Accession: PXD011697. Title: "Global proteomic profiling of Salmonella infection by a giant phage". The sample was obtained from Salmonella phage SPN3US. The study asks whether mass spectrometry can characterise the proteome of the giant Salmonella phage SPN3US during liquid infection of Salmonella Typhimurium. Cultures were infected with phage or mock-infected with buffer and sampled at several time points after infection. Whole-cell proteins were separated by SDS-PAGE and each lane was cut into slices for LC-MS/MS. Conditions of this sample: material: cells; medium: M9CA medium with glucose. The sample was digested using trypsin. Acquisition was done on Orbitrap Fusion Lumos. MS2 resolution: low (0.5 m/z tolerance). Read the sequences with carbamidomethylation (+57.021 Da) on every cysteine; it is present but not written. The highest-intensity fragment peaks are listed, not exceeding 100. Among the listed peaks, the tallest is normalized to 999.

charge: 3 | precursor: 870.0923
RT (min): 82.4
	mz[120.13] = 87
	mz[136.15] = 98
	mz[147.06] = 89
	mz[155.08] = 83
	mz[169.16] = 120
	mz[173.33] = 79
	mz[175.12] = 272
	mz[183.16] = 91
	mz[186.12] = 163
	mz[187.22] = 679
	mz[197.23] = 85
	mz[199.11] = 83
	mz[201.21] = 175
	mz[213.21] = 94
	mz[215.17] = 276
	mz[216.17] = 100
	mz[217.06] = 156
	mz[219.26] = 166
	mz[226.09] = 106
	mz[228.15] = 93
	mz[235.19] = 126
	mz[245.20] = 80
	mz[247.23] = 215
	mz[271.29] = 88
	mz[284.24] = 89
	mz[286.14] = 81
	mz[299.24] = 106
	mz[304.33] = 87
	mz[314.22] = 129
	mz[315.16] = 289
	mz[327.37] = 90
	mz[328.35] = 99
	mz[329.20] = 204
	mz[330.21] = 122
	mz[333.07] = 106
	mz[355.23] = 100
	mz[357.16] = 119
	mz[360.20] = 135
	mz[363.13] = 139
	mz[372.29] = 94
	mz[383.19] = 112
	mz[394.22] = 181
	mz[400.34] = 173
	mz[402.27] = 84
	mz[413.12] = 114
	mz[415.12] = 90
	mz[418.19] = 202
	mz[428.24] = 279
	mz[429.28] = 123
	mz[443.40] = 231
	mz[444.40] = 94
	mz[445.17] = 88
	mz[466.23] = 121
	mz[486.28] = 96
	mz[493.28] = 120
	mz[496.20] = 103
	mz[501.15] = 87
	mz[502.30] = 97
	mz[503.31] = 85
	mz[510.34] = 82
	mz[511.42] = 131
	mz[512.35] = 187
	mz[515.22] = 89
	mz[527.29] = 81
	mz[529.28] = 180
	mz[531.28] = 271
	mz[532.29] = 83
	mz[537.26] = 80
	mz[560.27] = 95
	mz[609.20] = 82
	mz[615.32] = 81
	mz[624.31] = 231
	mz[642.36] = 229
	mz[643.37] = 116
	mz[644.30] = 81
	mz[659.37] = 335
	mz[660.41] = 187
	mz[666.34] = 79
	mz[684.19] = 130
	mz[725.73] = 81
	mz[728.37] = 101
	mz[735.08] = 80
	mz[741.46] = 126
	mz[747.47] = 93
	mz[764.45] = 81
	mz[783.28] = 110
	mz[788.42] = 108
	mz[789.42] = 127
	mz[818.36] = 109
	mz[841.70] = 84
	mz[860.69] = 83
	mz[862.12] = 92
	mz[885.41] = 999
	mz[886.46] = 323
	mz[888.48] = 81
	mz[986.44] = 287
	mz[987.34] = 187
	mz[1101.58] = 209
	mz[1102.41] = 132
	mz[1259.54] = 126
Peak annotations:
y1+ +R: 175.12
y3+ +NE: 418.19
y4+ +L: 531.28
y5+ +Q: 659.37
y6+ +E: 788.42
y7+ +P: 885.41
y7++: 443.40
y8+ +T: 986.44
y9+ +D: 1101.58
y11+ +GT: 1259.54
b2+ +TL: 215.17
b3+ +N: 329.20
b5+ +AE: 529.28
b6+ +I: 642.36
b7+ +V: 741.46
b8+ +F: 888.48
y2-H2O+: 286.14
b4-NH3+: 383.19
b6-H2O+: 624.31
b12-H2O++: 666.34
a2+: 187.22
imm. F: 120.13
y4+ isotope: 532.29
b6+ isotope: 643.37
y5+ isotope: 660.41
y7+ isotope: 886.46
y8+ isotope: 987.34
y9+ isotope: 1102.41
Rank 1: TLNAEIVFVM[Oxidation]SQGTDTPEQLNER
Certainty: firm, 99%
Calculated mass: 2607.2486 Da
Precursor error: +2.5 ppm
Share of listed intensity explained: 44%
Cleavages seen: 15 of 22
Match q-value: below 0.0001
Precursor neutral mass: 2607.255 Da
Stretches of unproven order: T1-L2, A4-E5, V9-Q12, G13-T14, N21-E22